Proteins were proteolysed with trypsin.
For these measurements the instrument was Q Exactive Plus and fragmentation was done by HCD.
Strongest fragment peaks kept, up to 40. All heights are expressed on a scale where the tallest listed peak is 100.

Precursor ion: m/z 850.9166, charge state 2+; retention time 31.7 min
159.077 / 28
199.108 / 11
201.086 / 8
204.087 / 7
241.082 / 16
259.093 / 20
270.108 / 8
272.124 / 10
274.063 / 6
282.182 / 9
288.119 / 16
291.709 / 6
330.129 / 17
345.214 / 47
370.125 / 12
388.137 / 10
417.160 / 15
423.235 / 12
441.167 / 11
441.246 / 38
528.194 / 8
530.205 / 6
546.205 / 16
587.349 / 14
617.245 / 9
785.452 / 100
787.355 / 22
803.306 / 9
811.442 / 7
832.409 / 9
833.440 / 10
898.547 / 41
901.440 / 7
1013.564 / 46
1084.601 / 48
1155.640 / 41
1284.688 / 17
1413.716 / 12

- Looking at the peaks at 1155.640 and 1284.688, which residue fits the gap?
  The difference is 129.048, which corresponds to glutamate (E), residue mass 129.043.

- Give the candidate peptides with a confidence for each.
  SAEEEAADLPTK[+114.0429]PTK (prob. 99%)

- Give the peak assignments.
  y3+ (345.214), y4+ (587.349), y6+ (785.452), y7+ (898.547), y8+ (1013.564), y9+ (1084.601), y10+ (1155.640), y11+ (1284.688), y12+ (1413.716), b2+ (159.077), b3+ (288.119), b4+ (417.160), b5+ (546.205), b6+ (617.245), b8+ (803.306), b3-H2O+ (270.108), b5-H2O+ (528.194), PT internal (199.108), AE internal (201.086), EE-H2O internal (241.082), EE internal (259.093), EAA internal (272.124), AEE internal (330.129), EEE-H2O internal (370.125), EEE internal (388.137), PTK[+114.0429]-H2O internal (423.235), PTK[+114.0429] internal (441.246)

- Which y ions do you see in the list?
  y3, y4, y6, y7, y8, y9, y10, y11 and y12.

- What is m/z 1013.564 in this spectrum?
  The signal at m/z 1013.564 is annotated y8+: the last 8 residues (DLPTKPTK), charge 1+.

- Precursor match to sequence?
  theoretical_mz=850.9205; error=-4.6 ppm.